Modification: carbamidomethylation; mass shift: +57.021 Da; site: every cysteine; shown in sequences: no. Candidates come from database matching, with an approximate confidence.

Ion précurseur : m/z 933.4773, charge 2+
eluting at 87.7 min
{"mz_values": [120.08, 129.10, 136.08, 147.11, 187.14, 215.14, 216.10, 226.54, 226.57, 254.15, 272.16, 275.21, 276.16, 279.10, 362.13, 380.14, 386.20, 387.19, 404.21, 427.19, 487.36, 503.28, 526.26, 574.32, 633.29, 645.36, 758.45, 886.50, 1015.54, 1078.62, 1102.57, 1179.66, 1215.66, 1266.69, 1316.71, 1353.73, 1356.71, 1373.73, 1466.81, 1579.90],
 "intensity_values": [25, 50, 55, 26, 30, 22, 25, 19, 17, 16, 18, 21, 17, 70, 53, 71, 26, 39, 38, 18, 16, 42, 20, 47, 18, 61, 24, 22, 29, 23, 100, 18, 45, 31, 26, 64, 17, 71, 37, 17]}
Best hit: YDTLGTLSEQIAAVQEK (secure, 99%)
Theoretical neutral mass: 1864.9418 Da | Error: -1.0 ppm | Explained intensity: 73% | Bonds covered: 15 of 16 | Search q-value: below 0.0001 | Source protein: Uncharacterized protein (Ferpe_1916, H9UEM2) | Protein's organism: Fervidobacterium pennivorans
Matched peaks: y1 (147.11), y2 (276.16), y3 (404.21), y4 (503.28), y5 (574.32), y6 (645.36), y7 (758.45), y8 (886.50), y9 (1015.54), y10 (1102.57), y11 (1215.66), y12 (1316.71), y13 (1373.73), b2 (279.10), b3 (380.14), y1-18 (129.10), y3-18 (386.20), y3-17 (387.19), b3-18 (362.13), b6-18 (633.29), int. TL-28 (187.14), int. TL (215.14), int. TLG-18 (254.15), int. TLG (272.16), imm Y (136.08)

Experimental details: The sample comes from Fervidobacterium pennivorans DSM 9078. Conditions of this sample: strain: DSM 9078; genome: CP003260. Proteolysis was carried out with trypsin. Instrument for these spectra: Orbitrap Exploris 480.